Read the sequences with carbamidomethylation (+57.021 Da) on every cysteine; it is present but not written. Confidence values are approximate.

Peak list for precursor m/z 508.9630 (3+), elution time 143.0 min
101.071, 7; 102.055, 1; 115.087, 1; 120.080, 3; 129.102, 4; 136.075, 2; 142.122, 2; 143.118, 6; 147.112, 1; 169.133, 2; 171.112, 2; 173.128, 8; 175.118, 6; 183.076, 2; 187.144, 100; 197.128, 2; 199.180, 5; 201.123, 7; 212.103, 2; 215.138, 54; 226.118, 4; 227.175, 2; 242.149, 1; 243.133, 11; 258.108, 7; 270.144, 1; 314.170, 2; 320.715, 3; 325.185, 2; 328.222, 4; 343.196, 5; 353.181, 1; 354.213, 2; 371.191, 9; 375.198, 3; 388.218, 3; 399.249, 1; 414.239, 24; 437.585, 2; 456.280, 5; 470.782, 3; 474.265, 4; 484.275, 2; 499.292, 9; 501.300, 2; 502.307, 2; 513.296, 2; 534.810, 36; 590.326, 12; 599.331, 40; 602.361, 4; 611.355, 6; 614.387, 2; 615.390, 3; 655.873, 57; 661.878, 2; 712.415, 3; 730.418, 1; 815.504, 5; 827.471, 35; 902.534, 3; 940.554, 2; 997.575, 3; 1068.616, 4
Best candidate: TLIEAGLPQKVAER (confidence 99%)
Formula: C67H117N19O21; Precursor mass error: +0.0 ppm; Intensity explained: 85%; Precursor neutral mass: 1523.867 Da; Order not shown by the fragments: A12-E13
Labelled peaks: {"101.071": "immonium Q", "102.055": "immonium E", "143.118": "internal GL-CO", "171.112": "internal GL", "175.118": "y1", "187.144": "a2", "197.128": "b2-H2O", "199.180": "internal LI-CO", "215.138": "b2", "226.118": "internal PQ", "227.175": "internal LI", "242.149": "internal AGL", "243.133": "internal IE", "258.108": "internal EAG", "314.170": "internal IEA", "328.222": "b3", "354.213": "internal PQK", "371.191": "internal IEAG", "375.198": "y3", "414.239": "y7++", "437.585": "y12+++", "470.782": "y8++", "474.265": "y4", "499.292": "y9++", "534.810": "y10++", "590.326": "y11-H2O++", "599.331": "y11++", "602.361": "y5", "655.873": "y12++", "712.415": "y13++", "730.418": "y6", "827.471": "y7", "940.554": "y8", "997.575": "y9", "1068.616": "y10"}

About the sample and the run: The sample was obtained from Homo sapiens. Sample details: strain: K562; material: nuclei; treatment: UV crosslinking; dose: 0.4 J/cm2 UVC; extract: serial poly(A) RNA interactome capture; method: nanoLC-MS/MS Q Exactive Plus, data-dependent; fraction: strong anion exchange pH 11. Proteolysis: trypsin. Ion dissociation was performed by HCD.